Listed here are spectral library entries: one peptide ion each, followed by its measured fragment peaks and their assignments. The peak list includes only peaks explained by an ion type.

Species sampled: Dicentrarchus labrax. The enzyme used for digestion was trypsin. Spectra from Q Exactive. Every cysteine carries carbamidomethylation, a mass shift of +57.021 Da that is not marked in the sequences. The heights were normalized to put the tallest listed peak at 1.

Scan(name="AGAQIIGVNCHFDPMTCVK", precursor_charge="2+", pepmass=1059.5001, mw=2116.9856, peakList=[
    (147.113,0.081,"y1"),
    (200.103,0.418,"b3"),
    (214.155,0.079,"internal QI-CO"),
    (242.150,0.125,"internal QI"),
    (246.181,0.072,"y2"),
    (257.125,0.112,"internal GAQ"),
    (300.167,0.046,"a4"),
    (312.137,0.061,"internal PMT-H2O"),
    (313.187,0.102,"internal AQI"),
    (328.161,0.609,"b4"),
    (330.148,0.071,"internal PMT"),
    (355.232,0.044,"internal QII"),
    (370.209,0.075,"internal GAQI"),
    (406.212,0.160,"y3"),
    (412.140,0.066,"internal NCH"),
    (413.251,0.265,"a5"),
    (424.219,0.109,"b5-NH3"),
    (441.246,0.538,"b5"),
    (490.178,0.060,"internal PMTC"),
    (507.260,0.171,"y4"),
    (554.327,0.070,"b6"),
    (589.247,0.075,"internal PMTCV"),
    (611.351,0.073,"b7"),
    (717.340,0.060,"y6-H2O"),
    (735.353,1.000,"y6"),
    (782.841,0.090,"y13 2+"),
    (850.379,0.185,"y7"),
    (997.450,0.115,"y8"),
    (1134.509,0.096,"y9"),
    (1294.535,0.066,"y10"),
    (1383.651,0.246,"b13"),
    (1408.581,0.179,"y11"),
    (1409.579,0.222,"y11 13C"),
    (1507.657,0.059,"y12"),
    (1564.672,0.411,"y13"),
    (1677.759,0.286,"y14"),
    (1790.842,0.079,"y15")
])
Estimated probability: 99%

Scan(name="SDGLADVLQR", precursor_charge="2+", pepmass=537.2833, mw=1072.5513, peakList=[
    (84.045,0.045,"immonium Q-NH3"),
    (86.097,1.000,"immonium L/I"),
    (101.071,0.046,"immonium Q"),
    (143.118,0.153,"internal GL-CO"),
    (157.133,0.030,"internal LA-CO"),
    (158.092,0.031,"y1-NH3"),
    (171.113,0.066,"internal GL"),
    (175.071,0.092,"a2"),
    (175.119,0.228,"y1"),
    (185.129,0.046,"internal LA"),
    (185.165,0.164,"internal VL-CO"),
    (187.071,0.024,"internal AD"),
    (203.066,0.209,"b2"),
    (213.160,0.142,"internal VL"),
    (242.150,0.044,"internal LQ"),
    (260.088,0.438,"b3"),
    (286.138,0.028,"internal DGL"),
    (286.152,0.037,"y2-NH3"),
    (303.178,0.061,"y2"),
    (345.177,0.100,"a4"),
    (373.170,0.029,"b4"),
    (416.261,0.087,"y3"),
    (515.330,0.243,"y4"),
    (630.356,0.227,"y5"),
    (701.394,0.482,"y6"),
    (814.477,0.037,"y7"),
    (871.498,0.052,"y8")
])
Estimated probability: 99%

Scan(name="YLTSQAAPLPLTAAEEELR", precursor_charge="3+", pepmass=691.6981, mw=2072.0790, peakList=[
    (145.097,0.089,"internal TA-CO"),
    (155.082,0.088,"internal TA-H2O"),
    (158.093,0.071,"y1-NH3"),
    (173.093,0.116,"internal TA"),
    (175.119,0.352,"y1"),
    (183.149,0.660,"internal PL-CO"),
    (201.087,0.060,"internal AE"),
    (211.144,0.328,"internal PL"),
    (216.098,0.063,"internal SQ"),
    (249.160,0.433,"a2"),
    (272.124,0.121,"internal AAE"),
    (277.155,0.195,"b2"),
    (287.134,0.065,"internal SQA"),
    (288.203,0.333,"y2"),
    (294.181,0.389,"internal PLT-H2O"),
    (312.193,0.150,"internal PLT"),
    (360.191,0.079,"b3-H2O"),
    (378.201,0.059,"b3"),
    (417.246,0.141,"y3"),
    (546.289,0.288,"y4"),
    (555.794,0.077,"y10-H2O 2+"),
    (575.283,0.061,"b5-H2O"),
    (593.295,0.059,"b5"),
    (646.321,0.059,"b6-H2O"),
    (657.321,0.058,"y5-H2O"),
    (664.327,0.130,"b6"),
    (675.332,0.385,"y5"),
    (717.355,0.194,"b7-H2O"),
    (735.366,0.215,"b7"),
    (746.368,0.712,"y6"),
    (817.405,0.621,"y7"),
    (832.420,0.088,"b8"),
    (918.453,1.000,"y8"),
    (927.496,0.127,"b9-H2O"),
    (945.505,0.268,"b9"),
    (1031.539,0.272,"y9"),
    (1110.581,0.117,"y10-H2O"),
    (1128.589,0.624,"y10"),
    (1320.717,0.114,"y12-H2O"),
    (1338.726,0.143,"y12")
])
Estimated probability: 99%